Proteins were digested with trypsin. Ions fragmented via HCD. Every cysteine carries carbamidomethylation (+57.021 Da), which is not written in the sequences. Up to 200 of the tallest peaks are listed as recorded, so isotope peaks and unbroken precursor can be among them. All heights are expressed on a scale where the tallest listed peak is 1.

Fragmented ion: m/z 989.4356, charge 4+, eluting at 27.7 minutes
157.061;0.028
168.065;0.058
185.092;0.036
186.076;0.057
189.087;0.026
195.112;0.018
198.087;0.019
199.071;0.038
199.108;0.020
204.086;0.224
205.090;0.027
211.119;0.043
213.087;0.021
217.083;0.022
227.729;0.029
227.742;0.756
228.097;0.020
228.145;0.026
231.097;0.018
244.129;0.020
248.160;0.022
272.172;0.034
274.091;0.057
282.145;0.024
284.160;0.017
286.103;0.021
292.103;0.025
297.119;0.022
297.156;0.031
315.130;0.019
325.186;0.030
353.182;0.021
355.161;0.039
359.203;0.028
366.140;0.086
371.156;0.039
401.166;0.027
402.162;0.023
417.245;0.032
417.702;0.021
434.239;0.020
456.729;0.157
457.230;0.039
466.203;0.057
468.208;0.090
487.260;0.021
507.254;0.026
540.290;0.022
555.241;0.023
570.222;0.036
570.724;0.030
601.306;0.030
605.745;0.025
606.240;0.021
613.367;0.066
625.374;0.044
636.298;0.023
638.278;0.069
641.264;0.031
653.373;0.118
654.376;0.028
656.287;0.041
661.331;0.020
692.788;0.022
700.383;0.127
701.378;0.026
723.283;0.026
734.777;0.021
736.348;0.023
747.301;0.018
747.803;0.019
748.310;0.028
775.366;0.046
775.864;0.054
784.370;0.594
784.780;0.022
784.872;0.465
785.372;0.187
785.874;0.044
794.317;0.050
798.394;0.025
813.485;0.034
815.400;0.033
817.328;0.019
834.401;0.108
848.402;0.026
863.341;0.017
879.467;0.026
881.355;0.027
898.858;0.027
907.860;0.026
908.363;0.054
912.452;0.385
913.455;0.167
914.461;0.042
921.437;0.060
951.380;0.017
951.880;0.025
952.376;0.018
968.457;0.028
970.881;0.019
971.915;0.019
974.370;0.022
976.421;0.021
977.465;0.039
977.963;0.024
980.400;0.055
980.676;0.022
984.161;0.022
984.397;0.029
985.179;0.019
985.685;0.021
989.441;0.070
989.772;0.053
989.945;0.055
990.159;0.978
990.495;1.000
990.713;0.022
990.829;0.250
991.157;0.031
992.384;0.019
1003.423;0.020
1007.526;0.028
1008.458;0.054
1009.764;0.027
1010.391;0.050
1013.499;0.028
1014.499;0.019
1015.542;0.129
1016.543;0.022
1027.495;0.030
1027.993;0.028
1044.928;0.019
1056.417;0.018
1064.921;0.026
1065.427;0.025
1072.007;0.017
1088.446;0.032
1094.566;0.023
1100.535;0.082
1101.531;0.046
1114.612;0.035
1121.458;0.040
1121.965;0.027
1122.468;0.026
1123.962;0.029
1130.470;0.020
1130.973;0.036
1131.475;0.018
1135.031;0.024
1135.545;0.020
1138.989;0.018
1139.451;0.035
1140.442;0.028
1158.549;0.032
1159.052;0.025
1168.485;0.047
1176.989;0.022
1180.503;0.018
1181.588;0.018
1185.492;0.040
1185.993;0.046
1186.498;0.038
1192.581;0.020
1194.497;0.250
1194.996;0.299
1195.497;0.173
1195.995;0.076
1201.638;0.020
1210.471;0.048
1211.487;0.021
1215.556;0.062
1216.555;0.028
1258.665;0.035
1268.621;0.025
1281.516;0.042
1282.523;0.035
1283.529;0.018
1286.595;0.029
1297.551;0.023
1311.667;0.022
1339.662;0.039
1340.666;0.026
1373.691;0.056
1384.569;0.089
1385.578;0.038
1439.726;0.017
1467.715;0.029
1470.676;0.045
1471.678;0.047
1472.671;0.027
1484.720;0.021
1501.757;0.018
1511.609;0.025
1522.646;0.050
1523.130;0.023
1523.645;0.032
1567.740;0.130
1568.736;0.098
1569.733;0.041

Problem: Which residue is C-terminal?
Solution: The residue is arginine (R).

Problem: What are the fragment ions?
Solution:
272.17,y2 +PR
359.20,y3 +S
487.26,y4 +Q
601.31,y5 +N
700.38,y6 +V
815.40,y7 +D
912.45,y8 +P
456.73,y8++
1013.50,y9 +T
507.25,y9++
1100.54,y10 +S
1215.56,y11 +D
1286.60,y12 +A
1470.68,y14 +PS
1567.74,y15 +P
784.37,y15++
848.40,y16++ +Q
1027.50,y20++
198.09,b4++
466.20,b5 +A
723.28,b7 +PC
794.32,b8 +A
881.36,b9 +S
1010.39,b10 +E
1139.45,b11 +E
570.22,b11++
1210.47,b12 +A
605.75,b12++
1281.52,b13 +A
641.26,b13++
1511.61,b15 +TE
907.86,b18++ +SSE
951.38,b19++ +S
1130.47,b23++
1194.50,b24++ +Q
775.37,y15-H2O++
775.86,y15-NH3++
863.34,b9-H2O
992.38,b10-H2O
747.30,b15-H2O++
898.86,b18-H2O++
970.88,b20-H2O++
1064.92,b22-H2O++
1121.46,b23-H2O++
1185.49,b24-H2O++
985.18,precursor-NH3++++
185.09,internal-PS
189.09,internal-ST
195.11,internal-PP
199.07,internal-SE-H2O
199.11,internal-TP
213.09,internal-PD
217.08,internal-SE
231.10,internal-TE
244.13,internal-AAT
282.15,internal-PPS
353.18,internal-PPSA
371.16,internal-PSAD
401.17,internal-EEAA
468.21,internal-PPSAD
555.24,internal-PPSADS
457.23,y8++ isotope
570.72,b11++ isotope
747.80,b15-H2O++ isotope
748.31,b15-H2O++ 2nd isotope
784.87,y15++ isotope
785.37,y15++ 2nd isotope
785.87,y15++ 3rd isotope
908.36,b18++ isotope
913.46,y8 isotope
914.46,y8 2nd isotope
951.88,b19++ isotope
952.38,b19++ 2nd isotope
1014.50,y9 isotope
1027.99,y20++ isotope
1065.43,b22-H2O++ isotope
1101.53,y10 isotope
1121.97,b23-H2O++ isotope
1122.47,b23-H2O++ 2nd isotope
1130.97,b23++ isotope
1131.48,b23++ 2nd isotope
1185.99,b24-H2O++ isotope
1186.50,b24-H2O++ 2nd isotope
1195.00,b24++ isotope
1195.50,b24++ 2nd isotope
1196.00,b24++ 3rd isotope
1216.56,y11 isotope
1282.52,b13 isotope
1283.53,b13 2nd isotope
1471.68,y14 isotope
1472.67,y14 2nd isotope
1568.74,y15 isotope
1569.73,y15 2nd isotope

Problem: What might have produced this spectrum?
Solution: EGAHAPCASEEAATESSESGSTLQPPSADSTPDVNQSPR
Match probability: 99%
Probably co-isolated: ARPSQLPEQSSSAQQNGSVSDISPVQAAK [z=3] - b2 228.15, y4 417.25, b5 540.29, y6 613.37, b6 653.37, y8 813.49, b8 879.47, b9 1007.53, y10 1015.54, y11 1114.61, b11 1181.59, y12 1201.64, y13 1258.67, b12 1268.62, b13 1339.66, b14 1467.72